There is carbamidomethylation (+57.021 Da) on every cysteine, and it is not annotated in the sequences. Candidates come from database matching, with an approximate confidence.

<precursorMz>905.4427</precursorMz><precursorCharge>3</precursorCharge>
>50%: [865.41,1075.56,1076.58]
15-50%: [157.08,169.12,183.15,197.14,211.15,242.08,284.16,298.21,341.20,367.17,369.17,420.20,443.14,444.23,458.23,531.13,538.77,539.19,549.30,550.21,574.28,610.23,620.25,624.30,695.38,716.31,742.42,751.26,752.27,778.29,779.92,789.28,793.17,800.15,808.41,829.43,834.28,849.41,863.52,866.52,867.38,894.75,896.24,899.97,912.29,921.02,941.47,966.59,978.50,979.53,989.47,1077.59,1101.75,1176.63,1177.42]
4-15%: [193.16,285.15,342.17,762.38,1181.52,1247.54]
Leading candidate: GYAQAM[Oxidation]ICGGTESPVTPLGLAGFSSVK
ID confidence: probable, 90%
Alternatives: -
Modifications: oxidation on M6; Precursor error: -1.1 ppm; Share of listed intensity explained: 37%; Bond coverage: 11 of 26; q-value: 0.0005; Source protein: 3-oxoacyl-[acyl-carrier-protein] synthase 2 (Tery_0451, Q119B4); Neutral mass: 2713.306 Da
Peak annotations: 1075.56 y11, 1076.58 y11 isotope, 865.41 y9, 695.38 y7, 1176.63 y12, 624.30 y6, 808.41 y8, 420.20 y4, 866.52 y9 isotope, 751.26 b7, 284.16 y5 2+, 978.50 y10, 620.25 b6-H2O, 549.30 y5-H2O, 610.23 a6, 1247.54 y25 2+

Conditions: The sample was sourced from Trichodesmium erythraeum IMS101. Enzyme used for proteolysis: trypsin. Source instrument: Orbitrap Fusion. Fragment m/z values are accurate only to about 0.5.